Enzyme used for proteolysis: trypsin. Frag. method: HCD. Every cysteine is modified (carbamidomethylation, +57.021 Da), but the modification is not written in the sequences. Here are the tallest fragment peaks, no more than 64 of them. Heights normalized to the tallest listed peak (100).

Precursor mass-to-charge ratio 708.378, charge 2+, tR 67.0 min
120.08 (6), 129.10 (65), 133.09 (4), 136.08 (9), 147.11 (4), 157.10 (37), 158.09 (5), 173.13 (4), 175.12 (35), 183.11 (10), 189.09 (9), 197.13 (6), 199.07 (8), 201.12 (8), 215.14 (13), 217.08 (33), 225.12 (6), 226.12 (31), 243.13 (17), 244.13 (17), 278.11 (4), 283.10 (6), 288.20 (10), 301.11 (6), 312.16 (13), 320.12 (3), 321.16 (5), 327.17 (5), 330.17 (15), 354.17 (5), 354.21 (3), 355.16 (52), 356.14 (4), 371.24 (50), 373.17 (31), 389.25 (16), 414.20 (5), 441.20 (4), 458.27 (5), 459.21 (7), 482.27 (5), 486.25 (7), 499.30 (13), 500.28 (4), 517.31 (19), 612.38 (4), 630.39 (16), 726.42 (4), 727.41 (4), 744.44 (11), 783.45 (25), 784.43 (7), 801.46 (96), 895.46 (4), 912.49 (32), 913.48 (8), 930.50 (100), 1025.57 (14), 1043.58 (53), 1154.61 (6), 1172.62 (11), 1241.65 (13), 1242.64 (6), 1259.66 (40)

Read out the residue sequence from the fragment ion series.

The 2+ precursor ion, m/z 708.378, has neutral mass 1414.741 Da.

Take water plus a proton (19.018) as the start and read the y series from the C-terminus:
y1 175.12: +156.10 = R
y2 288.20: +113.08 = L/I
y3 389.25: +101.05 = T
y4 517.31: +128.06 = Q
y5 630.39: +113.08 = L/I
y6 744.44: +114.05 = N
y7 801.46: +57.02 = G
y8 930.50: +129.04 = E
y9 1043.58: +113.08 = L/I
y10 1172.62: +129.04 = E
y11 1259.66: +87.04 = S
The last y ion falls 156.09 short of MH+, which corresponds to maybe R, or G + V; order not shown

b series, read from the N-terminus, starting from a proton (1.007):
b 157.10: +156.09 = maybe R, or G + V; order not shown
b 244.13: +87.03 = S
b 373.17: +129.04 = E
b 486.25: +113.08 = L/I

Result: [156.09 Da]SELEGNLQTLR, incomplete where a mass is shown. L stands for leucine or isoleucine, which have the same mass.

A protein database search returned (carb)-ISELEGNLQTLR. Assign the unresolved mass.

- (carb)-I: calculated 156.090, observed 156.09
The whole peptide comes to 1414.742 Da, against 1414.741 measured.

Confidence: very high
Matched peaks: a1 at 129.10, b1 at 157.10, y1-NH3 at 158.09, y1 at 175.12, internal SE-CO at 189.09, internal TL-H2O at 197.13, internal SE-H2O at 199.07, internal TL at 215.14, internal SE at 217.08, internal EL-H2O at 225.12, b2-H2O at 226.12, internal EL at 243.13, b2 at 244.13, internal EGN-H2O at 283.10, y2 at 288.20, internal EGN at 301.11, internal SEL-H2O at 312.16, internal SEL at 330.17, b3-H2O at 355.16, y3-H2O at 371.24, b3 at 373.17, y3 at 389.25, internal LEGN at 414.20, internal SELE at 459.21, b4 at 486.25, y4-H2O at 499.30, y4-NH3 at 500.28, y4 at 517.31, y5-H2O at 612.38, y5 at 630.39, y6-H2O at 726.42, y6-NH3 at 727.41, y6 at 744.44, y7-H2O at 783.45, y7-NH3 at 784.43, y7 at 801.46, y8-H2O at 912.49, y8-NH3 at 913.48, y8 at 930.50, y9-H2O at 1025.57, y9 at 1043.58, y10-H2O at 1154.61, y10 at 1172.62, y11-NH3 at 1242.64, y11 at 1259.66